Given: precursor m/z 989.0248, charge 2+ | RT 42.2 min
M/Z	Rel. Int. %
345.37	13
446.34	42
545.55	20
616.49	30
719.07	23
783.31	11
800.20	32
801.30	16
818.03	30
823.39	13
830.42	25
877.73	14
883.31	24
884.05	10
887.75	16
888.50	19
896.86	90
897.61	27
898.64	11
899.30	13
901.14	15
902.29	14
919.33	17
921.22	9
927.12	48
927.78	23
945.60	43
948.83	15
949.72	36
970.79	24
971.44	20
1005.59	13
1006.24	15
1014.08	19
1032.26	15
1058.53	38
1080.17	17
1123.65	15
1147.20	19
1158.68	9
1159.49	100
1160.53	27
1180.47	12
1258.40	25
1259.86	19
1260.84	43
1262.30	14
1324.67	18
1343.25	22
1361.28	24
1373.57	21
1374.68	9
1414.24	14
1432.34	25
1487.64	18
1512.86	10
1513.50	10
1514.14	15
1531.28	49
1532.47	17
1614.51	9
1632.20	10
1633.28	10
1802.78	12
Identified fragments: {"446.34": "y4", "719.07": "b7", "800.20": "b8-H2O", "818.03": "b8", "823.39": "y16++", "830.42": "y8", "896.86": "y17++", "919.33": "b9", "945.60": "y9", "1032.26": "b10", "1058.53": "y10", "1159.49": "y11", "1160.53": "y11 isotope", "1258.40": "y12", "1262.30": "b12", "1373.57": "y13", "1374.68": "y13 isotope", "1487.64": "y14", "1513.50": "b15-H2O", "1614.51": "b16-H2O", "1802.78": "b18"}
Candidate: LAFGTNDVTLDDVAVTGIR
Probability correct: 99%
Share of listed intensity explained: 43%
Backbone bonds with an ion: 12 of 18
Protein match: Homoserine dehydrogenase (C8U37_10196, A0A2T5IR10)
Location: 213-231
Organism: Trichococcus patagoniensis
Stretches of unproven order: L1-A2, G4-T5, V13-V15, T16-I18

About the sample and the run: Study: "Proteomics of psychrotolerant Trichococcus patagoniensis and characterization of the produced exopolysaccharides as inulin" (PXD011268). Derived from Trichococcus patagoniensis. The digestion used trypsin. The spectra come from LTQ Orbitrap, and fragmentation was by CID. Low-resolution MS/MS; allow 0.5 m/z on fragment masses.